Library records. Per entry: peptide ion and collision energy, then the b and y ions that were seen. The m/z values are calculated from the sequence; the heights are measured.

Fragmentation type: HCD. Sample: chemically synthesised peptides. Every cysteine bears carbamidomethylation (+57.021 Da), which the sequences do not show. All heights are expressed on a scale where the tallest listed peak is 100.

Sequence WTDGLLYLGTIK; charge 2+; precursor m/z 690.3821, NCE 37
147.113 / 40 (y1)
260.197 / 35 (y2)
288.134 / 19 (b2)
361.245 / 27 (y3)
403.161 / 4 (b3)
418.266 / 100 (y4)
460.183 / 4 (b4)
531.350 / 80 (y5)
573.267 / 3 (b5)
686.351 / 2 (b6)
694.413 / 81 (y6)
807.497 / 60 (y7)
849.414 / 1 (b7)
920.582 / 8 (y8)
977.603 / 24 (y9)
1092.630 / 33 (y10)
1193.678 / 20 (y11)
1233.651 / 1 (b11)

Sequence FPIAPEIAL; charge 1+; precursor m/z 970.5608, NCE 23
245.128 / 2 (b2)
316.223 / 2 (y3)
358.213 / 3 (b3)
429.250 / 25 (b4)
445.266 / 1 (y4)
526.302 / 3 (b5)
542.318 / 100 (y5)
613.356 / 34 (y6)
655.345 / 16 (b6)
726.440 / 2 (y7)
768.429 / 66 (b7)
823.492 / 5 (y8)
839.466 / 48 (b8)

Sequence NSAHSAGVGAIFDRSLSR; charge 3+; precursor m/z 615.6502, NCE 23
175.119 / 4 (y1)
202.082 / 14 (b2)
273.119 / 13 (b3)
309.688 / 22 (y5^2)
410.178 / 26 (b4)
497.210 / 10 (b5)
561.307 / 2 (y10^2)
568.247 / 3 (b6)
639.352 / 21 (y12^2)
674.870 / 32 (y13^2)
718.386 / 100 (y14^2)
786.916 / 73 (y15^2)
822.434 / 21 (y16^2)
852.396 / 3 (b10)

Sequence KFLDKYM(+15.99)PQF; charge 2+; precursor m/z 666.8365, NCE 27
166.086 / 8 (y1)
276.171 / 25 (b2)
294.145 / 9 (y2)
389.255 / 17 (b3)
391.198 / 100 (y3)
471.741 / 2 (b7^2)
504.282 / 26 (b4)
538.233 / 13 (y4)
584.297 / 69 (b9^2)
632.377 / 16 (b5)
701.296 / 4 (y5)
795.440 / 15 (b6)
829.391 / 19 (y6)
942.475 / 68 (b7)
944.418 / 38 (y7)
1057.502 / 82 (y8)
1204.571 / 66 (y9)

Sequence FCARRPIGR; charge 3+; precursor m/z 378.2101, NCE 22
175.119 / 5 (y1)
221.642 / 9 (y4^2)
232.140 / 4 (y2)
299.693 / 10 (y5^2)
308.106 / 10 (b2)
345.224 / 2 (y3)
346.176 / 100 (b5^2)
413.262 / 10 (y7^2)
442.277 / 63 (y4)
451.245 / 2 (b7^2)
479.756 / 6 (b8^2)
493.277 / 8 (y8^2)
535.245 / 2 (b4)